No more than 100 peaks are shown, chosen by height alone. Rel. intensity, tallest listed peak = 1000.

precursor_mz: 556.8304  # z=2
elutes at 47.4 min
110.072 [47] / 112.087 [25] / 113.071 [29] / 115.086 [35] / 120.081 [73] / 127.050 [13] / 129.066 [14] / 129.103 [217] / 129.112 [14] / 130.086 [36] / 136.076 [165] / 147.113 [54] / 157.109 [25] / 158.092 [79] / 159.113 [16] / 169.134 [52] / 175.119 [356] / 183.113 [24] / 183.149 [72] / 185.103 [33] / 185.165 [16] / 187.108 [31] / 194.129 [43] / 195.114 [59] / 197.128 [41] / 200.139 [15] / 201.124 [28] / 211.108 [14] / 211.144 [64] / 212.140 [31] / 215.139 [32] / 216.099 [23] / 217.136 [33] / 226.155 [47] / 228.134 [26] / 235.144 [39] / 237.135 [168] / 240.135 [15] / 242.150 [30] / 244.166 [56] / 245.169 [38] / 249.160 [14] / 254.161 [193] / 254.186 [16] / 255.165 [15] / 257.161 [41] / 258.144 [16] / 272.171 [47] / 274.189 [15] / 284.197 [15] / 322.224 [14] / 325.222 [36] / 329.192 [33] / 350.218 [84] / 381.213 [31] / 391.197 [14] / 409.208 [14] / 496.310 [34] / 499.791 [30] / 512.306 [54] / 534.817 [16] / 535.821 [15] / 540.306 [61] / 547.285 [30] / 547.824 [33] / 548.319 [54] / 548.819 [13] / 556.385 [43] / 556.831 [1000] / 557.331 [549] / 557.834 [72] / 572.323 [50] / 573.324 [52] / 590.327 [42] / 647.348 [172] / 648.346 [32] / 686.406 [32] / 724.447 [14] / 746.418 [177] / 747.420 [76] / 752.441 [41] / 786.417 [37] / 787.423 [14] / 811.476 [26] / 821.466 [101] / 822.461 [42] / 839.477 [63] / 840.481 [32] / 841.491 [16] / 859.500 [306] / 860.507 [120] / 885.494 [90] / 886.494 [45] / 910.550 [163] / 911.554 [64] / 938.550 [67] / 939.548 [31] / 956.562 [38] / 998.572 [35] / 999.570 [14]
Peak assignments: 175.119: y1 +R, 274.189: y2 +V, 590.327: y6, 647.348: y7 +G, 746.418: y8 +V, 859.500: y9 +I, 254.161: b2 +PR, 752.441: b8, 839.477: b9 +S, 938.550: b10 +V, 157.109: y1-H2O, 158.092: y1-NH3, 257.161: y2-NH3, 998.572: y10-NH3, 499.791: y10-NH3++, 237.135: b2-NH3, 350.218: b3-NH3, 821.466: b9-H2O, 724.447: a8, 811.476: a9, 910.550: a10, 547.824: precursor-H2O++, 548.319: precursor-NH3++, 556.831: precursor++, 159.113: int SV-CO, 187.108: int SV, 216.099: int GGT, 240.135: int ASV-H2O, 258.144: int ASV, 112.087: R-NH3 immonium, 129.112: R immonium, 255.165: b2 13C, 548.819: precursor-NH3++ 13C, 557.331: precursor++ 13C, 557.834: precursor++ 13C2, 648.346: y7 13C, 747.420: y8 13C, 840.481: b9 13C, 841.491: b9 13C2, 860.507: y9 13C, 911.554: a10 13C, 939.548: b10 13C, 999.570: y10-NH3 13C
Possible identities:
1. PRIVGGTASVR (prob. 0.99)
Elemental formula: C47H85N17O14 | Theoretical neutral mass: 1111.6462 Da | Precursor error: +0.1 ppm | Bonds covered: 7 of 10 | Source protein: Coagulation factor XI (F11, P03951) | Stretches of unproven order: P1-R2, G6-A8

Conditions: The sample was obtained from Homo sapiens. The protease here was trypsin. Peptide fragmentation: HCD.